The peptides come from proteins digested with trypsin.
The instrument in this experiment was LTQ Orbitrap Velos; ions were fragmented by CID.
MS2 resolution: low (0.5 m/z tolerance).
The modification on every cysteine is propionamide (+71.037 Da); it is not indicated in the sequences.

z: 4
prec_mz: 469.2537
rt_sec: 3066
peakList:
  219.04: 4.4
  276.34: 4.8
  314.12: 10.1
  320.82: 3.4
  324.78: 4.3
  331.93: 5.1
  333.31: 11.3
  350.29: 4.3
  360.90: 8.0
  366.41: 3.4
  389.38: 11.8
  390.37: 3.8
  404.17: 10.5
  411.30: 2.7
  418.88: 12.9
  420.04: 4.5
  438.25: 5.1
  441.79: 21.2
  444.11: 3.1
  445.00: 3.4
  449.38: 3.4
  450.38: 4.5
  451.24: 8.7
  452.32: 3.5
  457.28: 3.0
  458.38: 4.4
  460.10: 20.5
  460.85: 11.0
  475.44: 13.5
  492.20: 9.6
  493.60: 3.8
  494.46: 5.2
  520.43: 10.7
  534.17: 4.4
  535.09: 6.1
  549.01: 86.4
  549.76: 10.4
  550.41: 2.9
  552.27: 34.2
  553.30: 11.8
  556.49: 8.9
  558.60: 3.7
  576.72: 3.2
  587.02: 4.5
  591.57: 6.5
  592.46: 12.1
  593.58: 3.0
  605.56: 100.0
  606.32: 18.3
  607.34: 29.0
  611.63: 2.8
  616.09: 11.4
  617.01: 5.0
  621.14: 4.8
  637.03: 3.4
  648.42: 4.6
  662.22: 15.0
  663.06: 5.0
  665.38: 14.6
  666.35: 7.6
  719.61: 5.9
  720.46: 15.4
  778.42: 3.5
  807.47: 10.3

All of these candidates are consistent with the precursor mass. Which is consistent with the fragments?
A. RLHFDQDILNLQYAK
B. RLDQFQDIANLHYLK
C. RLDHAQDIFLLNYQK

Answer: C

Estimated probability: 0.99
Matched peaks:
605.56  b10++
549.01  b9++
552.27  y4
441.79  b11+++
662.22  b11++
665.38  y5
475.44  b8++
418.88  b7++
553.30  y4 M+1
333.31  y5++
404.17  b10+++
666.35  y5 M+1
438.25  y3
778.42  y6